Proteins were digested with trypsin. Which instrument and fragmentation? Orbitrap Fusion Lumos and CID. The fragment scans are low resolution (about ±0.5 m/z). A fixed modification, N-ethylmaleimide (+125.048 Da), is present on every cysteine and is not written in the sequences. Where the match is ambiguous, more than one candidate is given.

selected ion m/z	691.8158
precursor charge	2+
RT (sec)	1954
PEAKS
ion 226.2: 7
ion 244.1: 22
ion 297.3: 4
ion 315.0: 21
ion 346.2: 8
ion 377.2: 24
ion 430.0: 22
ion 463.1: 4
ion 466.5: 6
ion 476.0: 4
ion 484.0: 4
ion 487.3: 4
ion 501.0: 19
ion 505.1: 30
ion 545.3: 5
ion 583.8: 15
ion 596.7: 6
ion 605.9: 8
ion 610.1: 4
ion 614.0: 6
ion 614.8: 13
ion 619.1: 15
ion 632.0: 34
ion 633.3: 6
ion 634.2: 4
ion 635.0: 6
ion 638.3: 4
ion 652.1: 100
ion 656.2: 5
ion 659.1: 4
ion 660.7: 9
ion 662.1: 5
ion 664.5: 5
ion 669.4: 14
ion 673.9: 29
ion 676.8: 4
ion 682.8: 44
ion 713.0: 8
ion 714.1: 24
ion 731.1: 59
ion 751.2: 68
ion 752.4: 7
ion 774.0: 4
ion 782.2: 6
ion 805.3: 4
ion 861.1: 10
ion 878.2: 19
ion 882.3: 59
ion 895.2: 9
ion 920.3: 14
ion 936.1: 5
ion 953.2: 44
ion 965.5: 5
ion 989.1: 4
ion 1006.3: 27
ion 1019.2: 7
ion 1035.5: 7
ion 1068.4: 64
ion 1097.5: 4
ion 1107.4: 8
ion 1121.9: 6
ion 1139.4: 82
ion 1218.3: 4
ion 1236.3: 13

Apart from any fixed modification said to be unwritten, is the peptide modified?
None.

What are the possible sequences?
NEADAMVFQTEK 0.99

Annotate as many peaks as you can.
mz,ion
652.1,y5
1139.4,y10
751.2,y6
1068.4,y9
731.1,b7
882.3,y7
953.2,y8
682.8,precursor-H2O^2+
632.0,b6
505.1,y4
1006.3,b9
714.1,b7-NH3
377.2,y3
430.0,b4
244.1,b2
315.0,b3
878.2,b8
501.0,b5
1236.3,b11
861.1,b8-NH3
1107.4,b10
752.4,y6 M+1
614.0,b6-H2O
989.1,b9-NH3
484.0,b5-NH3
1218.3,b11-H2O

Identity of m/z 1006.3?
mz=1006.3; ion=b9; description=the first 9 residues (NEADAMVFQ), charge 1+

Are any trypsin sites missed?
No.